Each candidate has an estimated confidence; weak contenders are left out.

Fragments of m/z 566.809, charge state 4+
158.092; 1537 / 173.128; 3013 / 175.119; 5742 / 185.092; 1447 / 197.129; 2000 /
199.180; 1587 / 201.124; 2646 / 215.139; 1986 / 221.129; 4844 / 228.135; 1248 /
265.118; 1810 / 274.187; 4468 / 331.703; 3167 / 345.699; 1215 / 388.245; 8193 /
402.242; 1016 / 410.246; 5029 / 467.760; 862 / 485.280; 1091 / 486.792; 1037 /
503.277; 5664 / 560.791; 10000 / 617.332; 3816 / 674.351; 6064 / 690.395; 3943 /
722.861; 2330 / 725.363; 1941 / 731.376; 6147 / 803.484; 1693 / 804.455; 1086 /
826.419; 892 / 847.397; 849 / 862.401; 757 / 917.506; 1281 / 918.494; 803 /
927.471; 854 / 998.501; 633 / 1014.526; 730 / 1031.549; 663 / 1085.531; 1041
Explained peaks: 175.12 [y1 +R], 274.19 [y2 +V], 410.25 [y6(2+)], 467.76 [y7(2+) +D], 503.28 [y8(2+) +A], 560.79 [y9(2+) +D], 617.33 [y10(2+) +L], 674.35 [y11(2+) +N], 731.38 [y12(2+) +N], 690.40 [b5], 345.70 [b5(2+)], 803.48 [b6 +I], 402.24 [b6(2+)], 158.09 [y1-NH3], 722.86 [y12-NH3(2+)], 1014.53 [b8-NH3], 228.14 [internal IN]
Call: YRKELINNLDADFLREVR
ID confidence: 99%
Alternative assignments: -
Modified residues: none | Formula: C100H162N30O30 | Theoretical neutral mass: 2263.2073 Da | Cleavages seen: 10 of 17 | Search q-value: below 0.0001 | Measured neutral mass: 2263.207 Da | Order taken from the database: Y1-L5, F13-E16

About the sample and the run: Species of origin: Mus musculus. Recorded for this sample: material: nuclear extract; extract: GFP-trap immunoprecipitate. Digestion enzyme: trypsin. Fragment spectra were generated by HCD and measured on Q Exactive HF-X.